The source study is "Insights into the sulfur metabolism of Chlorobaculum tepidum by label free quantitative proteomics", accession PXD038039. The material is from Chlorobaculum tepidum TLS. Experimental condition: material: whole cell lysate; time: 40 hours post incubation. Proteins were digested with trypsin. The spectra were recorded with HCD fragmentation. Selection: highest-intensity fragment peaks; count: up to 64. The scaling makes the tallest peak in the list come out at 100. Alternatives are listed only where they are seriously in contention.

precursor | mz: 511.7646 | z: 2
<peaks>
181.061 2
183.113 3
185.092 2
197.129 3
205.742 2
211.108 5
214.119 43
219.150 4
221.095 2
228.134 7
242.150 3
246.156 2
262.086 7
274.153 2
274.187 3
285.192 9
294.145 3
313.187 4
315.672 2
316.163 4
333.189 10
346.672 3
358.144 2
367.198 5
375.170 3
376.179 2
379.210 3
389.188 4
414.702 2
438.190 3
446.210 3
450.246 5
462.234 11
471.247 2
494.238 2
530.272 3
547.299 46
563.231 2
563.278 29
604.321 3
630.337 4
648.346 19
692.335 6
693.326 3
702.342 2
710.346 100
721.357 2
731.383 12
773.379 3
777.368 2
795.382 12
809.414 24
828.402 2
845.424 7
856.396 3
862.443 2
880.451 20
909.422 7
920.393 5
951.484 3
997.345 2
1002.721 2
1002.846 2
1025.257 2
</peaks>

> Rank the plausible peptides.
1) AAAVFTESAR - almost certain

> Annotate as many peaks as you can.
214.119 is b3, 242.150 is int. AAV, 246.156 is y2, 285.192 is a4, 313.187 is b4, 316.163 is y3-NH3, 333.189 is y3, 346.672 is y6-H2O++, 462.234 is y4, 563.278 is y5, 692.335 is y6-H2O, 693.326 is y6-NH3, 710.346 is y6, 809.414 is y7, 862.443 is y8-H2O, 880.451 is y8, 951.484 is y9
Probable co-eluting peptide: INM[Oxidation]TPAGFR, charge 2, m/z 511.76; its peaks: 228.134 is b2, 375.170 is b3, 379.210 is y3, 450.246 is y4, 547.299 is y5, 648.346 is y6, 795.382 is y7, 909.422 is y8